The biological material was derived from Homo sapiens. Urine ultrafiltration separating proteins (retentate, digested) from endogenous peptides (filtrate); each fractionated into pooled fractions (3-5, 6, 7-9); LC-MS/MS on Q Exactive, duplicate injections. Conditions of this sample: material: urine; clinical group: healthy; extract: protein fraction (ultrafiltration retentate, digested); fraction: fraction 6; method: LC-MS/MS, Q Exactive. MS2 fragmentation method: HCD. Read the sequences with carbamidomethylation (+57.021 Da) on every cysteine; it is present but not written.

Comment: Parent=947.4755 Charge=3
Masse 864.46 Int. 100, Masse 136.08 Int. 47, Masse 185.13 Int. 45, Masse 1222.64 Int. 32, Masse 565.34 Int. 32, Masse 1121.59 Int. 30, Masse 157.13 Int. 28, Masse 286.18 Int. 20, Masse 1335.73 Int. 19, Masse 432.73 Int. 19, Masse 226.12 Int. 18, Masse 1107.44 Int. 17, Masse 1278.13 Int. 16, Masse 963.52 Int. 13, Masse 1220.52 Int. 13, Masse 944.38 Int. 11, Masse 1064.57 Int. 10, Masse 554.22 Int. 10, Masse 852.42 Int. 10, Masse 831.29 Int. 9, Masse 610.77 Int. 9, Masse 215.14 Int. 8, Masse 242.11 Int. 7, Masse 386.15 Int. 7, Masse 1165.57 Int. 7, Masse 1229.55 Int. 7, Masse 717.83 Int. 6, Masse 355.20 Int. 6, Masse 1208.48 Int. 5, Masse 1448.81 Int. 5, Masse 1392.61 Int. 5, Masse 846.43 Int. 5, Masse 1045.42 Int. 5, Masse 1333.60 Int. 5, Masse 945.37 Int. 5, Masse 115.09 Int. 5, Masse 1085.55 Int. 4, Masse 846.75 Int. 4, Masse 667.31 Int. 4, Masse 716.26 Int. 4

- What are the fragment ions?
  y(4) (565.34); y(7) (864.46); y(7)²⁺ (432.73); y(8) (963.52); y(9) (1064.57); y(10) (1121.59); y(11) (1222.64); y(12) (1335.73); y(13) (1448.81); y(20)²⁺ (1085.55); y(21)²⁺ (1165.57); y(23)²⁺ (1278.13); y(23)³⁺ (852.42); b(2) (185.13); b(3) (286.18); b(12) (1229.55); b(13) (1392.61); a(2) (157.13); int. LT (215.14); int. PQ (226.12); int. GTVP (355.20); int. PQC (386.15); imm(Y) (136.08)

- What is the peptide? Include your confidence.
  ALTPQCGSGEDLYILTGTVPSDYRVK - near certain